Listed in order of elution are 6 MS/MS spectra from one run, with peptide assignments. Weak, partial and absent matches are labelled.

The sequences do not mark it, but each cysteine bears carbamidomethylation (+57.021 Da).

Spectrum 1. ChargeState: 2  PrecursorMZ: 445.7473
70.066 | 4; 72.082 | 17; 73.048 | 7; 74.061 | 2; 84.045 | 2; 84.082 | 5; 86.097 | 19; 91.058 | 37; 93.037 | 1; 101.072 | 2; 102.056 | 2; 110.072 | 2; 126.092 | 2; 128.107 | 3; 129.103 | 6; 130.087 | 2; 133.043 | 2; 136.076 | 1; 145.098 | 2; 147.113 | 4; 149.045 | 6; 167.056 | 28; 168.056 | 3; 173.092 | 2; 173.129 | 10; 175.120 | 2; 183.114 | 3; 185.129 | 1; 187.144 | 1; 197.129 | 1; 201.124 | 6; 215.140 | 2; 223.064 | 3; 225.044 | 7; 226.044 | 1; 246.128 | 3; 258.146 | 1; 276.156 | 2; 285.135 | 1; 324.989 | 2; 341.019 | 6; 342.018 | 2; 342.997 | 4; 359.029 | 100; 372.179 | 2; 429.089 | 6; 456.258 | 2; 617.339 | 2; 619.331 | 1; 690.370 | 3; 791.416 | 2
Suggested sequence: VTPHPSPR (confidence 85%); alternatively VTVSDIEK (confidence 5%)
Different peptides fit this precursor.
Taxon: Mus musculus; Neutral mass: 889.480 Da
Interpreted peaks (top candidate):
| m/z | ion |
|---|---|
| 175.12 | y1 |
| 456.26 | y4 |
| 690.37 | y6 |
| 791.42 | y7 |
| 201.12 | b2 |
| 183.11 | b2-H2O |
| 173.13 | a2 |
| 70.07 | P immonium |
| 72.08 | V immonium |
| 74.06 | T immonium |
| 110.07 | H immonium |

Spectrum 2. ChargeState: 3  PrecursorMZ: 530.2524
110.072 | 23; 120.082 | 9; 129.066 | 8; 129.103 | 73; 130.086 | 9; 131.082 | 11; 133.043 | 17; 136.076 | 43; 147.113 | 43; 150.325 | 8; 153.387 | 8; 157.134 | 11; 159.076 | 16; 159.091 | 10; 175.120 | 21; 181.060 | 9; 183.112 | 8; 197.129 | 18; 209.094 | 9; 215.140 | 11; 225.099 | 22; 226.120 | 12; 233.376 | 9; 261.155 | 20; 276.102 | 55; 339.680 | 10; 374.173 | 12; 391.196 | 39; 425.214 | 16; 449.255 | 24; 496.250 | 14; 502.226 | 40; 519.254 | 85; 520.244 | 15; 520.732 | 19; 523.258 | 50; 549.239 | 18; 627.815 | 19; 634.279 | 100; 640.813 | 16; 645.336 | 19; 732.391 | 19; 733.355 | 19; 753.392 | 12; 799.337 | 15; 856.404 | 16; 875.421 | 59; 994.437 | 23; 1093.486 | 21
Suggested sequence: ASISHVTCVDQSER (confidence 99%)
Neutral mass: 1587.735 Da
Interpreted peaks:
| m/z | ion |
|---|---|
| 175.12 | y1 |
| 391.20 | y3 |
| 519.25 | y4 |
| 634.28 | y5 |
| 733.36 | y6 |
| 994.44 | y8 |
| 1093.49 | y9 |
| 159.08 | b2 |
| 496.25 | b5 |
| 856.40 | b8 |
| 374.17 | y3-NH3 |
| 502.23 | y4-NH3 |
| 339.68 | b7-H2O²⁺ |
| 131.08 | a2 |
| 425.21 | int SISH |
| 110.07 | H immonium |
| 133.04 | C(cam) immonium |

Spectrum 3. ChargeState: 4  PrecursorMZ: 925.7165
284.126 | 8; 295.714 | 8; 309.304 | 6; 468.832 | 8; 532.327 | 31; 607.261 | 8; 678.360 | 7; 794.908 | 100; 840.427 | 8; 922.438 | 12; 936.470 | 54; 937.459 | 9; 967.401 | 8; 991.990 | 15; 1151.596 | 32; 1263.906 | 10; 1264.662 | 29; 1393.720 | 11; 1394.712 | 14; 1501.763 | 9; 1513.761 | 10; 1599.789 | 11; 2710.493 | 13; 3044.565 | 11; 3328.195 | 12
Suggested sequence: LNLLQSHPQEVMYFQPGEPPGPVEDDHIPFLR (confidence 60%)
Neutral mass: 3698.837 Da
Interpreted peaks:
| m/z | ion |
|---|---|
| 532.33 | y4 |
| 1394.71 | y12 |
| 794.91 | y14²⁺ |
| 936.47 | y17²⁺ |
| 991.99 | b17²⁺ |
| 284.13 | int PGE |

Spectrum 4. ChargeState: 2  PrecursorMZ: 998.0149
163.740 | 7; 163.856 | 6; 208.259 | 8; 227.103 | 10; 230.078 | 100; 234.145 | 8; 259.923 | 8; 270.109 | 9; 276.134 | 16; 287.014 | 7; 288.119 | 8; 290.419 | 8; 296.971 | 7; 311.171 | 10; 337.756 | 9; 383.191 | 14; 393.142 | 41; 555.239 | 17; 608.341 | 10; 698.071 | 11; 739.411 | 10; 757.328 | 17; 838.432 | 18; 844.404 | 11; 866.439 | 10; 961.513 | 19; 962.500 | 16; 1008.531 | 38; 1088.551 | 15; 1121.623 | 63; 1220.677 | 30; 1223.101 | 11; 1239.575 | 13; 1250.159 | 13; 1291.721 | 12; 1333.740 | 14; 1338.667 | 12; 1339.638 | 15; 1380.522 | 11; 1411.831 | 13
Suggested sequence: EGTIGDMAVLGITESFQVK (confidence 90%)
Taxon: Mus musculus; Neutral mass: 1994.015 Da
Interpreted peaks:
| m/z | ion |
|---|---|
| 608.34 | y5 |
| 838.43 | y7 |
| 1008.53 | y9 |
| 1121.62 | y10 |
| 1220.68 | y11 |
| 1291.72 | y12 |
| 288.12 | b3 |
| 270.11 | b3-H2O |
| 383.19 | b4-H2O |
| 555.24 | b6-H2O |
| 757.33 | b8-H2O |

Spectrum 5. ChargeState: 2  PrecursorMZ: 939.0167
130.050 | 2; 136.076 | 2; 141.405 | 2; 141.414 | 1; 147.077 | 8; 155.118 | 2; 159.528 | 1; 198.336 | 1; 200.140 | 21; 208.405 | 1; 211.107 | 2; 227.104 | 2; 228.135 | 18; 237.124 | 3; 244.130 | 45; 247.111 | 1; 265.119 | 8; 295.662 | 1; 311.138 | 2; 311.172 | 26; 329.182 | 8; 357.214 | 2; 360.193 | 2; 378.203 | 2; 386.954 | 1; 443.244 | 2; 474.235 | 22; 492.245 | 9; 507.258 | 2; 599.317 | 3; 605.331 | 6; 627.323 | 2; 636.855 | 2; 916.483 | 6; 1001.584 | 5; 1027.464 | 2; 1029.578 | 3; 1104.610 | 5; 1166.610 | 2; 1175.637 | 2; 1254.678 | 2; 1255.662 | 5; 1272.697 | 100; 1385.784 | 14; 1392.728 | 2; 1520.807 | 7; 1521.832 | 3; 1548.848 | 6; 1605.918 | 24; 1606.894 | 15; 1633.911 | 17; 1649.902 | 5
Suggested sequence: LTYNIETELSGPKRGAK (confidence 60%)
Neutral mass: 1876.019 Da
Interpreted peaks:
| m/z | ion |
|---|---|
| 1272.70 | y12 |
| 636.86 | y12²⁺ |
| 1385.78 | y13 |
| 378.20 | b3 |
| 492.25 | b4 |
| 605.33 | b5 |
| 200.14 | y2-H2O |
| 1254.68 | y12-H2O |
| 1255.66 | y12-NH3 |
| 360.19 | b3-H2O |
| 474.24 | b4-H2O |
| 136.08 | Y immonium |

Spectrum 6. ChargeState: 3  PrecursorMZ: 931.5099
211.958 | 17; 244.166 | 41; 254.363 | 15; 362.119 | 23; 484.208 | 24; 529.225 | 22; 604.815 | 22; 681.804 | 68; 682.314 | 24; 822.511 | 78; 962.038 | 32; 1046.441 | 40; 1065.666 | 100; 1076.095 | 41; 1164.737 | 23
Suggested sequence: LDGNELDLSLSDLNEVPVKELAALPK (confidence 60%)
Neutral mass: 2791.508 Da
Interpreted peaks:
| m/z | ion |
|---|---|
| 244.17 | y2 |
| 1065.67 | y10 |
| 1164.74 | y11 |
| 962.04 | y18²⁺ |
| 1076.10 | y20²⁺ |
| 529.23 | b5 |

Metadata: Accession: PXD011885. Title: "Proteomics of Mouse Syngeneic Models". Taxon: Mus musculus. The sample: strain: EL4; tumor type: T cell lymphoma; extract: membrane-enriched fraction. Peptides were generated by digestion with trypsin. Instrument: Q Exactive; fragmentation: HCD.